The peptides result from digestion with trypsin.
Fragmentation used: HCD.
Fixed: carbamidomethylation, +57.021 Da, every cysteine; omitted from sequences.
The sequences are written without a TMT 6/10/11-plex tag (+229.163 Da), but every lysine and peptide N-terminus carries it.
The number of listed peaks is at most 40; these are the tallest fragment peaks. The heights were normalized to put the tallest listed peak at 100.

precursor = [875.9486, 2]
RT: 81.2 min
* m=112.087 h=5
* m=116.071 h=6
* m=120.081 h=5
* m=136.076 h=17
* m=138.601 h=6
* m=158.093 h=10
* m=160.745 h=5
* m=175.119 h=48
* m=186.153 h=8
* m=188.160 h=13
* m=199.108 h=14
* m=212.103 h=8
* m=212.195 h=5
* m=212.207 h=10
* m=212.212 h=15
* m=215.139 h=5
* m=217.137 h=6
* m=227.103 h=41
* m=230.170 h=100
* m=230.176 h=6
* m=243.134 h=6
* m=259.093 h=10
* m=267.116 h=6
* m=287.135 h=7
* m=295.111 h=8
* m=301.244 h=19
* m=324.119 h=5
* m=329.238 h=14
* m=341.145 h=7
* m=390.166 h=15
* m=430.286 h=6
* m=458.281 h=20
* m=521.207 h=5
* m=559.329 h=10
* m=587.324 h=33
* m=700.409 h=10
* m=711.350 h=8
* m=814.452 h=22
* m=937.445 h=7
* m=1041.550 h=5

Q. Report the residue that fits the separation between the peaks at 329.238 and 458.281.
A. The residue mass of glutamate (E) is 129.043, which matches the gap of 129.043.

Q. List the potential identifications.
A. VEEINPEYMLER - 0.99

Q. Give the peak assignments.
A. 230.170 (whole tag); 175.119 (y1); 227.103 (PE internal); 587.324 (b3); 814.452 (b5); 458.281 (b2); 301.244 (a1); 136.076 (imm Y); 390.166 (PEY internal); 199.108 (PE-CO internal); 329.238 (b1); 559.329 (a3); 158.093 (y1-NH3); 700.409 (b4); 259.093 (EE internal); 295.111 (YM internal); 711.350 (y5); 212.103 (NP internal); 287.135 (y2-NH3); 937.445 (y7); 341.145 (NPE internal); 243.134 (EI internal); 267.116 (YM-CO internal); 430.286 (a2); 112.087 (imm R-NH3); 215.139 (EI-CO internal); 521.207 (PEYM internal)

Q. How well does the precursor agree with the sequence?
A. The calculated m/z equals 875.9478; accordingly, the error equals +0.9 ppm.

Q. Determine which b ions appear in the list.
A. b1, b2, b3, b4 and b5.